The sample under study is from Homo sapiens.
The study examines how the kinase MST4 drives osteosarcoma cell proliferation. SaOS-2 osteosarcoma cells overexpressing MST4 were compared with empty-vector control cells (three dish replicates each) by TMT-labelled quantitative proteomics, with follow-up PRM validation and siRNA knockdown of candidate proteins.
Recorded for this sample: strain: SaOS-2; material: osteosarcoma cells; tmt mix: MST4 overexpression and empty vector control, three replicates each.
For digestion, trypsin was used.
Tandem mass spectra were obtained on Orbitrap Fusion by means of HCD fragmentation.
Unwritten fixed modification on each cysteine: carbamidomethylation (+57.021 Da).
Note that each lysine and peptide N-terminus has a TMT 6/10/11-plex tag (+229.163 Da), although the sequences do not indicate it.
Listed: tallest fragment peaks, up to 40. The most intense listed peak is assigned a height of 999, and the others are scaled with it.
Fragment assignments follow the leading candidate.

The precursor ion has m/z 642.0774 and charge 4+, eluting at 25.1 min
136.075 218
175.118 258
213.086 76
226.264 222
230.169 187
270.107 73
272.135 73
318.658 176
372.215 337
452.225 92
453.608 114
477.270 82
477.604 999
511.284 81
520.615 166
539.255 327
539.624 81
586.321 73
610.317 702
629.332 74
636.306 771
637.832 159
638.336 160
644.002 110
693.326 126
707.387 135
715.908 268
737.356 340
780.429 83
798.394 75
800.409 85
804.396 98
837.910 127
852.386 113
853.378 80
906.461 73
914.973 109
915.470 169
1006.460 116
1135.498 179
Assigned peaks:
y1 +R	175.118
y3 +YN	452.225
y4 +S	539.255
y5 +P	636.306
y5²⁺	318.658
y6 +T	737.356
y7 +D	852.386
y9 +GP	1006.460
y10 +E	1135.498
b4²⁺	372.215
b8²⁺	715.908
b8³⁺	477.604
b9²⁺ +E	780.429
b9³⁺	520.615
b10³⁺ +G	539.624
b12²⁺ +PD	914.973
b12³⁺	610.317
b13³⁺ +T	644.002
y2-NH3	272.135
b8-NH3²⁺	707.387
b10-NH3²⁺	800.409
b12-NH3²⁺	906.461
internal PD	213.086
internal GPD	270.107
immonium Y	136.075
whole tag	230.169
b12²⁺ M+1	915.470
Putative IDs:
#1 LREDNKTDEGPDTPSYNR, probability 99%
Molecular formula: C102[13C]8H175N29[15N]2O39; Mass error: -2.6 ppm; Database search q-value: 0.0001; Species: Homo sapiens; Order not shown by the fragments: L1-D4, N5-D8, Y16-N17